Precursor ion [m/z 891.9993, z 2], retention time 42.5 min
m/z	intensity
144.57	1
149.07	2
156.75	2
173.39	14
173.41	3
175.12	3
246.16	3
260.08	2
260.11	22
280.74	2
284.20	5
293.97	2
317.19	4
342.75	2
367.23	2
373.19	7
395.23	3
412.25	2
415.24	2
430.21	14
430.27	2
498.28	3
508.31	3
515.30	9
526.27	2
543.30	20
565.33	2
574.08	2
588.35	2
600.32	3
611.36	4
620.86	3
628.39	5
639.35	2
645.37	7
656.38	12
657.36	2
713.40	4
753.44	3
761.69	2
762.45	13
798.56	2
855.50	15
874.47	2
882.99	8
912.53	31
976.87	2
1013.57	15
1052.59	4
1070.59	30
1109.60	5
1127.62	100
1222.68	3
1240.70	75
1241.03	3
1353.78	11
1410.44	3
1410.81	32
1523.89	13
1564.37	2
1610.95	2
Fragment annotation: y1 = 175.12 | y2 = 246.16 | b2 = 260.11 | int IGI = 284.20 | y3 = 317.19 | b3 = 373.19 | int QIGI = 412.25 | b4 = 430.21 | y4 = 430.27 | y11-18(2+) = 498.28 | a5 = 515.30 | b5-17 = 526.27 | b5 = 543.30 | y6 = 588.35 | y14(2+) = 620.86 | a6 = 628.39 | b6-17 = 639.35 | y7 = 645.37 | b6 = 656.38 | b7 = 713.40 | y17-18(2+) = 753.44 | y17(2+) = 762.45 | y9 = 855.50 | precursor-18(2+) = 882.99 | y10 = 912.53 | y11 = 1013.57 | y12-18 = 1052.59 | y12 = 1070.59 | y13-18 = 1109.60 | y13 = 1127.62 | y14-18 = 1222.68 | y14 = 1240.70 | y15 = 1353.78 | y16 = 1410.81 | y17 = 1523.89
Rank 1: MQIGILGGTGPLGSALAAR (prob. 0.99)
Formula: C77H135N23O23S
Monoisotopic mass: 1781.9822 Da
Cleavages seen: 15 of 18
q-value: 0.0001
Source protein: NADP oxidoreductase coenzyme F420-dependent (FEAC_02600, A0A0D8FX97)
Taxon: Ferrimicrobium acidiphilum
Precursor neutral mass: 1781.984 Da

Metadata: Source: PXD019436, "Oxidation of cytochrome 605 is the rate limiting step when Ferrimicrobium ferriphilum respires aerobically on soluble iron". Biological source: Ferrimicrobium acidiphilum DSM 19497. The protein sample was treated with trypsin for digestion. Acquisition: HCD on Orbitrap Fusion.